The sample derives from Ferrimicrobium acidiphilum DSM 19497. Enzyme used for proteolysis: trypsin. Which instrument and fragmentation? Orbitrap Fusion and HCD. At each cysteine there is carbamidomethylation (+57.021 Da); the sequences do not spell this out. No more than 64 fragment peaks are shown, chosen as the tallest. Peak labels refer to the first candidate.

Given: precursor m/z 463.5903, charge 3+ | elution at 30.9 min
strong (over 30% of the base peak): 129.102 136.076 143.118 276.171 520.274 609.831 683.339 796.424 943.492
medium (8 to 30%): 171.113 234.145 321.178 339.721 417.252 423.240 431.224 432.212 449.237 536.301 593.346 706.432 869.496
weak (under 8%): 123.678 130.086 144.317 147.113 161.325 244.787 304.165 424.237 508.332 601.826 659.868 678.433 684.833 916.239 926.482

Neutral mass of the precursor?
Applying (m/z − 1.00728) × 3 yields 1387.749 Da.

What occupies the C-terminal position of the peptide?
The residue is lysine (K).

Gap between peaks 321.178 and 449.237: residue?
For a gap of 128.059, the match is glutamine (Q), with residue mass 128.059.

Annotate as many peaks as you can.
129.102 -> y1-H2O | 130.086 -> y1-NH3 | 136.076 -> imm(Y) | 143.118 -> a2 | 147.113 -> y1 | 171.113 -> b2 | 234.145 -> y2 | 276.171 -> internal FK | 321.178 -> y3 | 423.240 -> internal FKF | 431.224 -> y4-H2O | 432.212 -> y4-NH3 | 449.237 -> y4 | 520.274 -> y5 | 536.301 -> y9 2+ | 593.346 -> b5 | 609.831 -> y10 2+ | 678.433 -> a6 | 683.339 -> y6 | 706.432 -> b6 | 796.424 -> y7 | 869.496 -> b7 | 943.492 -> y8

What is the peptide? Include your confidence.
* AVFKFLYAQSSK, probability 0.99

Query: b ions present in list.
b2, b5, b6 and b7.

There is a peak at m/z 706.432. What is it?
The ion b6 accounts for m/z 706.432: the first 6 residues (AVFKFL), charge 1+.